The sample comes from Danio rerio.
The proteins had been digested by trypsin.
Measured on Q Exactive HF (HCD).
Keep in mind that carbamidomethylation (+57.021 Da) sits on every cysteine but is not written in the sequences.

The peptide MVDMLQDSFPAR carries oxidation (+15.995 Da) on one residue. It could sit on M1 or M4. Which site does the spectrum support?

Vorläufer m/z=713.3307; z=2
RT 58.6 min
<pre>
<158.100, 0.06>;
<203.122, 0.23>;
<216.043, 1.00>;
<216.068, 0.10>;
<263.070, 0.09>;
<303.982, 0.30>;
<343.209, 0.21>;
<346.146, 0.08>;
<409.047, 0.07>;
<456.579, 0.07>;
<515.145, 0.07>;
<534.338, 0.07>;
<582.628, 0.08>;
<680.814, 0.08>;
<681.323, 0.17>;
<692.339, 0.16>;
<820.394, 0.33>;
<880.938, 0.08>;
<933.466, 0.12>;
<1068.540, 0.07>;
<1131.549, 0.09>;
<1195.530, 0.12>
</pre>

Looking at b3 at 346.146 and y10 at 1195.530, the match is with M4, not with M1. It is on M4, making the peptide MVDM(ox)LQDSFPAR.

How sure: very high, 98%
Peak annotations:
mz,ion
820.394,y7
203.122,a2
343.209,y3
692.339,y6
1195.530,y10
933.466,y8
1131.549,y10-64
346.146,b3